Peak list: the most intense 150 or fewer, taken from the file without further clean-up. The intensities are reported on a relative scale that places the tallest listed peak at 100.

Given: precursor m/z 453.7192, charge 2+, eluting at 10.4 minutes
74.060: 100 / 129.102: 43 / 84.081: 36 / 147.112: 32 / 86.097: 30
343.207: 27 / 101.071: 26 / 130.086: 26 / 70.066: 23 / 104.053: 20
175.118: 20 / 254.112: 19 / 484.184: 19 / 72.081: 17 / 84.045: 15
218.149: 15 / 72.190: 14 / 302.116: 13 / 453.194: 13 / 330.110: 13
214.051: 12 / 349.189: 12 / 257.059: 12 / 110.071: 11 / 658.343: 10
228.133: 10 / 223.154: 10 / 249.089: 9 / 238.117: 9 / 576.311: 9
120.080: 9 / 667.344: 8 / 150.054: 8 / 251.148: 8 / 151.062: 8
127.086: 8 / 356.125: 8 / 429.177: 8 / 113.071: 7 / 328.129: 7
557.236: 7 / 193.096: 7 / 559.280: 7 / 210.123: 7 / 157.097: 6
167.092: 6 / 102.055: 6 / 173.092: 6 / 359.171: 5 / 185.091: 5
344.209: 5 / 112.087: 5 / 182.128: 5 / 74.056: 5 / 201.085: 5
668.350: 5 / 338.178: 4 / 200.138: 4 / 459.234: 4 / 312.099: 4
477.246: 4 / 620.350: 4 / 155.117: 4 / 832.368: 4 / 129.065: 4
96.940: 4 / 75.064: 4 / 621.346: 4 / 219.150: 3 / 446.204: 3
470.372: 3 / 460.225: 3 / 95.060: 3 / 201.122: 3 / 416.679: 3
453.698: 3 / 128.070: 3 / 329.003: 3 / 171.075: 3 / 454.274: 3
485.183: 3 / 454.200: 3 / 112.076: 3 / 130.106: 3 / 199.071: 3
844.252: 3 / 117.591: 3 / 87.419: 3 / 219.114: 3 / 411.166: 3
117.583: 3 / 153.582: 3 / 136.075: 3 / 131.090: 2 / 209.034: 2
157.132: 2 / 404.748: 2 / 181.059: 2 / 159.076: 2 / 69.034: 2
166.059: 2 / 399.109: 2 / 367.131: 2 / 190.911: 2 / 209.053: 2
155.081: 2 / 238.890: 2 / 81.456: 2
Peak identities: 70.066: P immonium; 72.081: V immonium; 74.060: a1; 75.064: a1 iso1; 104.053: M immonium; 112.087: R-NH3 immonium; 175.118: y1; 185.091: b2-CH4SO; 249.089: b2; 343.207: y3; 344.209: y3 iso1; 559.280: y5; 658.343: y6
Possible identities: {"TM[Oxidation]VTDPAR": "95%"}
Modified residues: oxidation on M2
Theoretical neutral mass: 905.4277 Da
Precursor mass error: -4.2 ppm
Explained intensity: 27%
Source protein: Tryptophan--tRNA ligase (trpS, A0A0K2GHJ2)
Species: Nitrospira moscoviensis

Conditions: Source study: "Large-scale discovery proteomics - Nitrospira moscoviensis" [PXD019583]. Sample: Nitrospira moscoviensis. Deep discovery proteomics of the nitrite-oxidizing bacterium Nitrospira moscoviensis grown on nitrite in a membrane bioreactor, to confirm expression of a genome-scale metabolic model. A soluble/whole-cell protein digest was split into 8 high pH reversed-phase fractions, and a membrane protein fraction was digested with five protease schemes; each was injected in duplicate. Sample conditions: run type: fraction series; strain: M-1; genome: NZ_CP011801.1; material: cells; medium: NOB mineral salts medium with nitrite; setting: membrane bioreactor, steady state; extract: soluble protein fraction, high pH reversed-phase fractionated; fraction: high pH fraction 2. Cleaved with trypsin. Recorded on Q Exactive.